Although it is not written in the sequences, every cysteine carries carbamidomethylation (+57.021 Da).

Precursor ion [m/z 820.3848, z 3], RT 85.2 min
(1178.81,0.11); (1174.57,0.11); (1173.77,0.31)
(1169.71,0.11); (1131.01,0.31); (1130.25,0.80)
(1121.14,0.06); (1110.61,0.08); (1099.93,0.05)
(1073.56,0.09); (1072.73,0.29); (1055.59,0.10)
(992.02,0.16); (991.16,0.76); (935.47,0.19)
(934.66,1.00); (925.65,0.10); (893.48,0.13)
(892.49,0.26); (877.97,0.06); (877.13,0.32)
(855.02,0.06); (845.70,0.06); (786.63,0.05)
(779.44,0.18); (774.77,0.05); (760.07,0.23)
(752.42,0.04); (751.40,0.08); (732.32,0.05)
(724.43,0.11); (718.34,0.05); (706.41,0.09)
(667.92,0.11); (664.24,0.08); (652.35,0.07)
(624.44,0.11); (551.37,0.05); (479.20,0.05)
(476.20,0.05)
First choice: LSDYLDYAAISHFEQTESQNK, firm
Explained intensity: 65%
Bond coverage: 14 of 20
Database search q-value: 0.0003
Taxon: Mesomycoplasma hyopneumoniae
Measured neutral mass: 2458.133 Da
Assigned peaks:
y(16)++	934.66
y(19)++	1130.25
y(17)++	991.16
y(15)++	877.13
y(20)++	1173.77
y(18)++	1072.73
y(13)++	760.07
y(10)++	624.44
y(11)++	667.92
y(12)++	724.43
y(16)-H2O++	925.65
y(6)	706.41
y(9)	1110.61
y(19)-H2O++	1121.14
y(4)	476.20
b(4)	479.20
b(19)++	1099.93

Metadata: Species listed for the study: Mesomycoplasma hyopneumoniae 232 and Mycoplasma feriruminatoris. Sample details: strain: 232; material: cells; medium: Hayflick medium without glucose with 0.5% sodium pyruvate; time: 48 h growth. Peptides were generated by digestion with trypsin. Setup: LTQ Orbitrap Velos, CID. Fragment tolerance: 0.5 m/z.